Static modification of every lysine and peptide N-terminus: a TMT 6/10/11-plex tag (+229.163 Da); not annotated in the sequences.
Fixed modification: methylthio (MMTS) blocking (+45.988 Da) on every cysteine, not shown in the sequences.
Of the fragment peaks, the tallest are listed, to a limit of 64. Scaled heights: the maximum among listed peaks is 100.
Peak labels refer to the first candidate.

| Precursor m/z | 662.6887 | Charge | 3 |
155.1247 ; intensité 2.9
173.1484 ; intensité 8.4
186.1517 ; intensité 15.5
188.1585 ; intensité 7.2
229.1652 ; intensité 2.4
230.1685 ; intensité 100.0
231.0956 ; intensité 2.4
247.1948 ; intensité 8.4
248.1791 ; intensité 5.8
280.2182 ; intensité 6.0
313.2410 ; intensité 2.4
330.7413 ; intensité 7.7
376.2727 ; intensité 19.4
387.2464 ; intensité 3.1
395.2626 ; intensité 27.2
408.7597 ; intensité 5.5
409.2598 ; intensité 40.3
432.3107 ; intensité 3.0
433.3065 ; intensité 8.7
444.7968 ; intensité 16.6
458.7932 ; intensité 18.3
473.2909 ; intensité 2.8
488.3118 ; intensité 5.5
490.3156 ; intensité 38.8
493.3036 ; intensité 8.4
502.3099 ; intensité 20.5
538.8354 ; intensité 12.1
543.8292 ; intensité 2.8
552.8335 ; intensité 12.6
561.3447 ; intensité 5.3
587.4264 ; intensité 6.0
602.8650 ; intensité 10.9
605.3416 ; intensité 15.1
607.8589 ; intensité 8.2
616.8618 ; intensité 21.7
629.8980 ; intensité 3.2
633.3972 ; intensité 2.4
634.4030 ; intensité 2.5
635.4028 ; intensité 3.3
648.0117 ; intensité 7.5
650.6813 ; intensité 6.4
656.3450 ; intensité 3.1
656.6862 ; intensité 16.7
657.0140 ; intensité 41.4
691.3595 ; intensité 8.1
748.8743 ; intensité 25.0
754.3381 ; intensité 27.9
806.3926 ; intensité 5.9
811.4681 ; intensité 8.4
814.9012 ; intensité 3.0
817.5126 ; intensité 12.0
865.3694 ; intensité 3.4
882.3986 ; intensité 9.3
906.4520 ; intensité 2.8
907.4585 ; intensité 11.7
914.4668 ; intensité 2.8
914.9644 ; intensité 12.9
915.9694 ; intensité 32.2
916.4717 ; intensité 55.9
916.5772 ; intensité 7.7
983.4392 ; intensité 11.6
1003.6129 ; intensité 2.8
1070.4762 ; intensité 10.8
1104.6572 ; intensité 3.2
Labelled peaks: 230.1685 (whole tag), 231.0956 (internal TE), 376.2727 (y1), 409.2598 (b3 2+), 458.7932 (b4 2+), 473.2909 (y2-NH3), 490.3156 (y2), 493.3036 (b5-H2O 2+), 502.3099 (b5 2+), 543.8292 (b6-H2O 2+), 552.8335 (b6 2+), 587.4264 (b1), 605.3416 (y3), 607.8589 (b7-H2O 2+), 616.8618 (b7 2+), 656.6862 (parent-H2O 3+), 657.0140 (parent-NH3 3+), 691.3595 (b8 2+), 748.8743 (b9 2+), 754.3381 (y4), 817.5126 (b3), 865.3694 (y5-NH3), 882.3986 (y5), 916.5772 (b4), 983.4392 (y6), 1003.6129 (b5), 1070.4762 (y7), 1104.6572 (b6)
Possible identities:
1. KTEVSTQCDNK [99%]
Mods: only the fixed ones
Molecular formula: C74[13C]12H147N18[15N]3O27S2
Monoisotopic mass: 1985.0530 Da
Precursor error: -4.4 ppm
Cleavages seen: 9 of 10
Neutral mass: 1985.044 Da

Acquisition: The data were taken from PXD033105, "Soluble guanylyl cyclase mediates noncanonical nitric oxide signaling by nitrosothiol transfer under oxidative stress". Organisms in this study: Mus musculus and Rattus norvegicus. Digested with trypsin. Acquired on Q Exactive HF.